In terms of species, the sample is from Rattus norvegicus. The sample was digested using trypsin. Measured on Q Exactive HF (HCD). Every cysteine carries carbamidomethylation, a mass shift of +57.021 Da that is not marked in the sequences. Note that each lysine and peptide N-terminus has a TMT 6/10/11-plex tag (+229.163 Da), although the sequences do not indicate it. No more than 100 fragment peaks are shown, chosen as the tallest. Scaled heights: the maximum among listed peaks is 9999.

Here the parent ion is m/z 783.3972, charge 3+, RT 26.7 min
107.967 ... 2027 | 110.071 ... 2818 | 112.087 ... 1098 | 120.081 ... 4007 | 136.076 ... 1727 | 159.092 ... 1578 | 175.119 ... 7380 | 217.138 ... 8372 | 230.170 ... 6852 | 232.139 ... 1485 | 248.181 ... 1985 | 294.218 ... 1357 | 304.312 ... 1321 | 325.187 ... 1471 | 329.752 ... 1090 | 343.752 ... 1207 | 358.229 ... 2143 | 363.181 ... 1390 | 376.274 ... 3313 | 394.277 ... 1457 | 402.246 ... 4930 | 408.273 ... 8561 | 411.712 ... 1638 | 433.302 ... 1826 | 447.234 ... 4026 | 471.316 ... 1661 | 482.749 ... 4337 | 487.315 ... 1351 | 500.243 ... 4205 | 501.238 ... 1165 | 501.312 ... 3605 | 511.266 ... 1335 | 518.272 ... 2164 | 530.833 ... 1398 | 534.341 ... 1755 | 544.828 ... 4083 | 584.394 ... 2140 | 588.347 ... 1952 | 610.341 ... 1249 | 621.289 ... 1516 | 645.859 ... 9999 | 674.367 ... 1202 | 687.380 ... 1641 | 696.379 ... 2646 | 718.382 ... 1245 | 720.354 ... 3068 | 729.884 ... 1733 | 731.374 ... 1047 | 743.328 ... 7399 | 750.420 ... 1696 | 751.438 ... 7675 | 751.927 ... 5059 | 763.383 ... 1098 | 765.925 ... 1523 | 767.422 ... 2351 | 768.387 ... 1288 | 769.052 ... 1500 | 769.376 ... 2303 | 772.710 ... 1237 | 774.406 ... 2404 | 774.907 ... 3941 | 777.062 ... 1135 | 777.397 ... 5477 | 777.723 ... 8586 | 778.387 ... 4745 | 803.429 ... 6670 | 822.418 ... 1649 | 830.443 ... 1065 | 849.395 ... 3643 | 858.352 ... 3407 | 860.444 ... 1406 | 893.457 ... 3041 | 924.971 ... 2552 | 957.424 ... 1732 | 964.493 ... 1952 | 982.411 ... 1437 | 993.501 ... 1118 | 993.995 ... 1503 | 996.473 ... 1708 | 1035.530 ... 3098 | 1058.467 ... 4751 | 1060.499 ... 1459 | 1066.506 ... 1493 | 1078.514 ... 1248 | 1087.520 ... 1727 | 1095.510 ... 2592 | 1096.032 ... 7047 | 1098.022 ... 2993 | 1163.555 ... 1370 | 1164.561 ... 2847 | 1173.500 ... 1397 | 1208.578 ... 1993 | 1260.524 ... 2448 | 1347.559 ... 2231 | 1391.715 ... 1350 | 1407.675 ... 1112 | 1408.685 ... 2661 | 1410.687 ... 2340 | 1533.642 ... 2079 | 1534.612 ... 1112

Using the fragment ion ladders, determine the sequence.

The neutral mass calculated from the precursor m/z 783.3972 and charge 3+ is 2347.170 Da.

In the y series, reading runs from the C-terminus and begins at water plus a proton (19.018):
y1 175.119: +156.101 = R
y2 232.139: +57.020 = G
y3 363.181: +131.042 = M
y4 500.243: +137.062 = H
y6 743.328: +243.085 = a gap that could be D + Q, or E + N, or G + W
y7 858.352: +115.024 = D
y8 957.424: +99.072 = V
y9 1058.467: +101.043 = T
y10 1173.500: +115.033 = D
y11 1260.524: +87.024 = S
y12 1347.559: +87.035 = S
y13 1533.642: +186.083 = W
Going from the last y ion to the whole peptide (MH+): 814.54 = unidentified residues

Together the steps give (814.54 Da)WSSDTVD(243.085 Da)HMGR, with each open stretch written as its mass.

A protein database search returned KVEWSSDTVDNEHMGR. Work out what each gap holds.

- [TMT6plex]-K[TMT6plex]VE: calculated 814.532, observed 814.54
- NE: calculated 243.086, observed 243.085
Calculated mass 2347.163 Da; observed 2347.170 Da.

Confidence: almost certain, 99%
Assignments: [(645.86, "b7++"), (777.72, "p-NH3+++"), (408.27, "b3++"), (743.33, "y6"), (175.12, "y1"), (230.17, "cleaved tag"), (803.43, "b10++"), (777.40, "p-H2O+++"), (1058.47, "y9"), (500.24, "y4"), (544.83, "b5++"), (501.31, "b4++"), (858.35, "y7"), (110.07, "imm. H"), (696.38, "b8++"), (924.97, "b12++"), (1260.52, "y11"), (1347.56, "y12"), (1533.64, "y13"), (588.35, "b6++"), (957.42, "y8"), (1087.52, "b15++"), (687.38, "b8-H2O++"), (159.09, "imm. W"), (994.00, "b13++ isotope"), (232.14, "y2"), (860.44, "b11++"), (1173.50, "y10"), (363.18, "y3"), (294.22, "b1++"), (1078.51, "b15-H2O++"), (343.75, "b2++"), (993.50, "b13++"), (112.09, "imm. R-NH3")]